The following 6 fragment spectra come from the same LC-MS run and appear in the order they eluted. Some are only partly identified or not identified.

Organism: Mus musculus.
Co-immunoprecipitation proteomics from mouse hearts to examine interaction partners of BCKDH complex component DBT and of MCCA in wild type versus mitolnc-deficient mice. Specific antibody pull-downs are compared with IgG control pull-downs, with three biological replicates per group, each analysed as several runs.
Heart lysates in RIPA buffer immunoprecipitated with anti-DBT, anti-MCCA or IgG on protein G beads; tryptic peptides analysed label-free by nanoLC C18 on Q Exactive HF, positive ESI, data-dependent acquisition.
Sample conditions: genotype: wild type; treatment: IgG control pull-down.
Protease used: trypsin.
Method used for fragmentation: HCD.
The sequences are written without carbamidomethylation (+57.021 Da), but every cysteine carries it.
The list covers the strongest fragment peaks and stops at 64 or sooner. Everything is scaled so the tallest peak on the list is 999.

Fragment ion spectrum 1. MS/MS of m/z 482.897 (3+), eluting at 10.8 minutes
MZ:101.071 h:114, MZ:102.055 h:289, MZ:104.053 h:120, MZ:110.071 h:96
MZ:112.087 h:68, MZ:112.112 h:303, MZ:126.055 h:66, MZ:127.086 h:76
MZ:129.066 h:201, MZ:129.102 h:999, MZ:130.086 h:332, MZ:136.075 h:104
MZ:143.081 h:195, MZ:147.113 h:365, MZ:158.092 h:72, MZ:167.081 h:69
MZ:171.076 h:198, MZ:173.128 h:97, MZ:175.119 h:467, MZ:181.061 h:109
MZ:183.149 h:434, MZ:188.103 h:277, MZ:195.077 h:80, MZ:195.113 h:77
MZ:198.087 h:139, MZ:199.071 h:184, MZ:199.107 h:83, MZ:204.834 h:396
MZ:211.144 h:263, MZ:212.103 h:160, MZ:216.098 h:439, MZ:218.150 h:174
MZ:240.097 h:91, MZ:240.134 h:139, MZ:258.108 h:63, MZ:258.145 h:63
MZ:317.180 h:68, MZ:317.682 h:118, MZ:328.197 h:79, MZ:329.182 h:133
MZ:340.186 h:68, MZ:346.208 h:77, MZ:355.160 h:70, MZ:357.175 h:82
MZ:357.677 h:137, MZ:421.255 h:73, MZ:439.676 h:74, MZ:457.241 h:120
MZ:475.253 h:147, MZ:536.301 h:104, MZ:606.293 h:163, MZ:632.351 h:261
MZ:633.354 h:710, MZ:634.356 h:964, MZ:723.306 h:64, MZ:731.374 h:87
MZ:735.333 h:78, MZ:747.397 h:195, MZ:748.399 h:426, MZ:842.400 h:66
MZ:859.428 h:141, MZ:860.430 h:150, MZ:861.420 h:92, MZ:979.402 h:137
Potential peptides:
1. [+26.0157]-LAEKDEEMEQAK (fairly high)
PTMs: an acetaldehyde adduct on the N-terminus; Bond coverage: 9 of 11; Residues the ladder does not order: L1-A2, D5-E6
What each peak is:
147.113 y1
218.150 y2
346.208 y3
475.253 y4
606.293 y5
735.333 y6
979.402 y8
211.144 b2
340.186 b3
129.102 y1-18
130.086 y1-17
328.197 y3-18
329.182 y3-17
457.241 y4-18
112.112 a1
183.149 a2
101.071 imm Q
102.055 imm E
104.053 imm M

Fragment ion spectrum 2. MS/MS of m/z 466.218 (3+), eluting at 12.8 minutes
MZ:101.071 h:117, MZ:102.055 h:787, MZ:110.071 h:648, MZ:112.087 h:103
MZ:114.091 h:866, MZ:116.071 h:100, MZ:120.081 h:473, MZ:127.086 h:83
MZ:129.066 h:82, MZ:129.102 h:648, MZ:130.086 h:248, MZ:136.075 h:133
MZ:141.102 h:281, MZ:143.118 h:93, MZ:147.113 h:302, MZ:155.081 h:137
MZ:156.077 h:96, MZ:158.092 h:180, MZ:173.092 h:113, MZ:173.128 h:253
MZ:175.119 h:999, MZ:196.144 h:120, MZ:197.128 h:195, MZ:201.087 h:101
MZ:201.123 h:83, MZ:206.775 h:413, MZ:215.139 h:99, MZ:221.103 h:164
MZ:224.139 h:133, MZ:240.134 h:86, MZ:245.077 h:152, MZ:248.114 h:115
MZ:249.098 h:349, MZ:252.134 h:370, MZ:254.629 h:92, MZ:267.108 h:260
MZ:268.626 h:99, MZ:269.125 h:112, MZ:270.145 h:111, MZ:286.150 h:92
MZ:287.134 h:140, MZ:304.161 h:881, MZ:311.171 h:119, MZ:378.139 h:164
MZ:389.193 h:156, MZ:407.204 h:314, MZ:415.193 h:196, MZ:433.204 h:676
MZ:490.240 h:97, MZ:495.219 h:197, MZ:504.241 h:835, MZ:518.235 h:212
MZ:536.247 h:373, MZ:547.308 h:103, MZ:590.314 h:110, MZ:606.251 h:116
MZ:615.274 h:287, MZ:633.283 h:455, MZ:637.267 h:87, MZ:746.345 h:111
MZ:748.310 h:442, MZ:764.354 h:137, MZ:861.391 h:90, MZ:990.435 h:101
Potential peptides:
1. [+42.0106]-VQHELDEAEER (fairly high)
PTMs: acetylation on the N-terminus; Elemental formula: C57H89N17O24; Bond coverage: 9 of 10; Residues the ladder does not order: V1-Q2
What each peak is:
175.119 y1
304.161 y2
433.204 y3
504.241 y4
633.283 y5
748.310 y6
861.391 y7
990.435 y8
270.145 b2
407.204 b3
536.247 b4
268.626 b4(2+)
764.354 b6
158.092 y1-17
286.150 y2-18
287.134 y2-17
415.193 y3-18
615.274 y5-18
252.134 b2-18
389.193 b3-18
518.235 b4-18
746.345 b6-18
114.091 a1
173.092 internal EA-28
201.087 internal EA
245.077 internal DE
249.098 internal HE-18
267.108 internal HE
495.219 internal HELD
101.071 imm Q
102.055 imm E
110.071 imm H
112.087 imm R-17

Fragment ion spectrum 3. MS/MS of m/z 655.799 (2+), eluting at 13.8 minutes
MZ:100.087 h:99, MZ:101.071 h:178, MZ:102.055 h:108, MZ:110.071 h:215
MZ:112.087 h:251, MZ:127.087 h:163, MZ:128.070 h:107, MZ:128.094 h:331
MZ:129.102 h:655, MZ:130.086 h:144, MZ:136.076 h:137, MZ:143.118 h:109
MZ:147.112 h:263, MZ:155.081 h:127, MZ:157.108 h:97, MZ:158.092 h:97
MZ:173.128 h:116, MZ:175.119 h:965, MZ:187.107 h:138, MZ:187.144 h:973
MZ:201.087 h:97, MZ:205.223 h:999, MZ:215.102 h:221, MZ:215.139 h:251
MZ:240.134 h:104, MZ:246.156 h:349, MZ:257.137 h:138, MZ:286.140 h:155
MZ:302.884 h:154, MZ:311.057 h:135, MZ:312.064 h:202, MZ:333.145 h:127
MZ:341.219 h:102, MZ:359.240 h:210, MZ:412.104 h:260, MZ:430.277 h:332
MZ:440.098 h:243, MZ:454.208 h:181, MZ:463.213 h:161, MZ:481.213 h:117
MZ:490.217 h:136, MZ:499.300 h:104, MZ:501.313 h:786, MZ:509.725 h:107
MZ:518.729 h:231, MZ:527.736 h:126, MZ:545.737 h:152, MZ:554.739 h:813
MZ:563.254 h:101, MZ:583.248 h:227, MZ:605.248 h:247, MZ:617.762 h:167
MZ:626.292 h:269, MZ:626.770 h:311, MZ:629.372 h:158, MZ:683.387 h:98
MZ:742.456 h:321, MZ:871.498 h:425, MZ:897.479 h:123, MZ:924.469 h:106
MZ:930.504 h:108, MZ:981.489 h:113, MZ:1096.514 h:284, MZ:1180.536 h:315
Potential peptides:
1. KEEELQAALAR + an iron(III) ion in place of three protons (+52.911 Da) (site open) (fairly high)
What each peak is:
175.119 y1
246.156 y2
359.240 y3
430.277 y4
501.313 y5
629.372 y6
742.456 y7
871.498 y8
440.098 b3
157.108 y1-18
158.092 y1-17
240.134 b2-18
412.104 a3
101.071 imm Q
102.055 imm E
112.087 imm R-17

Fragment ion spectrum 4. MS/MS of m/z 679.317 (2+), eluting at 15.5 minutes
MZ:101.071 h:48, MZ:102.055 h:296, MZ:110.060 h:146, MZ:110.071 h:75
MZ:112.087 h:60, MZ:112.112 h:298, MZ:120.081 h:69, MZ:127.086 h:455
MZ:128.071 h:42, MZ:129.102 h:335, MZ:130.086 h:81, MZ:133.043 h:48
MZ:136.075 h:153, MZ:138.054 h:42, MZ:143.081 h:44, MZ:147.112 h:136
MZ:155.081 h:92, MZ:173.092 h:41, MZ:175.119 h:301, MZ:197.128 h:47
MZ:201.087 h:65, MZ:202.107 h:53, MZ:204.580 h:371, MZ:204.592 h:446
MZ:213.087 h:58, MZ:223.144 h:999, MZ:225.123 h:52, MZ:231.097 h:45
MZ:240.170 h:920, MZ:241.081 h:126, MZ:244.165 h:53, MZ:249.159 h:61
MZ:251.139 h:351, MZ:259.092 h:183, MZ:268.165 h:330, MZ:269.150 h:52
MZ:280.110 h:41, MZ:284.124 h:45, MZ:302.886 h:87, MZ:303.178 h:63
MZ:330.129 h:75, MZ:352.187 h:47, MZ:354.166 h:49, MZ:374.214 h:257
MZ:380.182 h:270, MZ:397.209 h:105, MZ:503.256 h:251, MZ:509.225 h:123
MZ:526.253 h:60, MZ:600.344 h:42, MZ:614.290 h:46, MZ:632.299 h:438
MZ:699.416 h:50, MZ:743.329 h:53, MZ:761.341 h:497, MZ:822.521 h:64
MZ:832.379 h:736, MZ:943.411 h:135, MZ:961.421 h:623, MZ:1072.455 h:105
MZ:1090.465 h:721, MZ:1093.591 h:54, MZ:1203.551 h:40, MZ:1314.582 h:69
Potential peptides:
1. [+26.0157]-QLEEAEEEAQR (medium)
What each peak is:
175.119 y1
303.178 y2
374.214 y3
503.256 y4
632.299 y5
761.341 y6
832.379 y7
961.421 y8
1090.465 y9
1203.551 y10
155.081 b1
268.165 b2
397.209 b3
526.253 b4
614.290 y5-18
743.329 y6-18
943.411 y8-18
1072.455 y9-18
251.139 b2-17
380.182 b3-17
509.225 b4-17
127.086 a1
240.170 a2
173.092 internal EA-28
201.087 internal EA
231.097 internal EE-28
241.081 internal EE-18
259.092 internal EE
330.129 internal EEA
101.071 imm Q
102.055 imm E
112.087 imm R-17

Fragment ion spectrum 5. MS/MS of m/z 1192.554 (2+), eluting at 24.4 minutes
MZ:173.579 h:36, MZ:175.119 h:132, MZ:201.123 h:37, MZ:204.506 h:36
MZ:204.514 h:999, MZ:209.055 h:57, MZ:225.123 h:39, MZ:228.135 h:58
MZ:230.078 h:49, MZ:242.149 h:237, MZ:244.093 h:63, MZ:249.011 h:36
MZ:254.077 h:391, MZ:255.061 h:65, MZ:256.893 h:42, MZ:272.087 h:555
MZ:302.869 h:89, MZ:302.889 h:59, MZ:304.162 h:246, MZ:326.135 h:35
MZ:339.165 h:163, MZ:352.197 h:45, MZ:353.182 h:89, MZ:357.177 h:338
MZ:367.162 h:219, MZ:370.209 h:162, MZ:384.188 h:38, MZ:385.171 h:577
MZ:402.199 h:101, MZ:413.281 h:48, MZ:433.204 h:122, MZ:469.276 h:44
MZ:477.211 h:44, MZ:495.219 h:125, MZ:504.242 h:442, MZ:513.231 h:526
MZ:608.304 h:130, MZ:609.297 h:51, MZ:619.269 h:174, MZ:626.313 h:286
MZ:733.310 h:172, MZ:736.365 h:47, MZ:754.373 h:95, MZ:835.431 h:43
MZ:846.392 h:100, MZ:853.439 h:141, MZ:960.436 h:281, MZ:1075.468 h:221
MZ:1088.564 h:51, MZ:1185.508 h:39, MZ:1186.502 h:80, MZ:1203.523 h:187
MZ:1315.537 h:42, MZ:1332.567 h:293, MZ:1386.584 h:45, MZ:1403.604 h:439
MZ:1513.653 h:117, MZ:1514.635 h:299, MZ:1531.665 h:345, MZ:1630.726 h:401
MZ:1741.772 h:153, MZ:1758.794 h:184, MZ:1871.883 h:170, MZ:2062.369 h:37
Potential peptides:
1. [+42.0106]-NDLQLQVQAEQDNLNDAEER (medium)
What each peak is:
175.119 y1
304.162 y2
433.204 y3
504.242 y4
619.269 y5
733.310 y6
846.392 y7
960.436 y8
1075.468 y9
1203.523 y10
1332.567 y11
1403.604 y12
1531.665 y13
1630.726 y14
1758.794 y15
1871.883 y16
272.087 b2
385.171 b3
513.231 b4
626.313 b5
754.373 b6
853.439 b7
1185.508 y10-18
1186.502 y10-17
1315.537 y11-17
1386.584 y12-17
1513.653 y13-18
1514.635 y13-17
1741.772 y15-17
254.077 b2-18
255.061 b2-17
367.162 b3-18
495.219 b4-18
608.304 b5-18
736.365 b6-18
835.431 b7-18
244.093 a2
357.177 a3
228.135 internal QV
230.078 internal DN
242.149 internal LQ
370.209 internal QLQ
469.276 internal QLQV

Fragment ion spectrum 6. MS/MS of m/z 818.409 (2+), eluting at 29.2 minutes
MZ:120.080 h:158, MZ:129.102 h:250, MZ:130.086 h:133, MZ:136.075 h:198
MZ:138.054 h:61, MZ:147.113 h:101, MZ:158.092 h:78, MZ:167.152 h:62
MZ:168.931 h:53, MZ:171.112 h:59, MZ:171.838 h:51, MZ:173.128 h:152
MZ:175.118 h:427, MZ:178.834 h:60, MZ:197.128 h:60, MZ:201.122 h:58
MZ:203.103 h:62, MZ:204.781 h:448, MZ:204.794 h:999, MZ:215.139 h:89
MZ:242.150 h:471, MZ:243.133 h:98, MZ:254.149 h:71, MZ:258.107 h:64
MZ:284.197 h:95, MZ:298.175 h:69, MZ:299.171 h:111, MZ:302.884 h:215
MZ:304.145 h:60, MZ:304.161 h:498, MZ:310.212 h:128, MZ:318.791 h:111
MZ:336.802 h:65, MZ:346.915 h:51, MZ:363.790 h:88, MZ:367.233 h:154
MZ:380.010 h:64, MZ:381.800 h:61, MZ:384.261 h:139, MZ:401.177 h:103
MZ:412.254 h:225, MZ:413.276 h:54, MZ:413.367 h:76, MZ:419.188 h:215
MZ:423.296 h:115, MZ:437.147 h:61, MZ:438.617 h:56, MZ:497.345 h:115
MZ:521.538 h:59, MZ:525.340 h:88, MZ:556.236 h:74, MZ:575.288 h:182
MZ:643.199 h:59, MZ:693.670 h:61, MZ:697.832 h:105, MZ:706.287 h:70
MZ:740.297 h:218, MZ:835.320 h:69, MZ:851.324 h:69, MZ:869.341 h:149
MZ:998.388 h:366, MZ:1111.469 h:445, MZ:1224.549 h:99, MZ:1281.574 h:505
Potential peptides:
1. AGLLGILEELRDQR plus an iron(III) ion in place of three protons (+52.911 Da), site not determined (fairly high)
What each peak is:
175.118 y1
740.297 y5
869.341 y6
998.388 y7
1111.469 y8
556.236 y8(2+)
1224.549 y9
1281.574 y10
697.832 y11(2+)
242.150 b3
412.254 b5
525.340 b6
158.092 y1-17
851.324 y6-18
384.261 a5
497.345 a6
284.197 internal GLL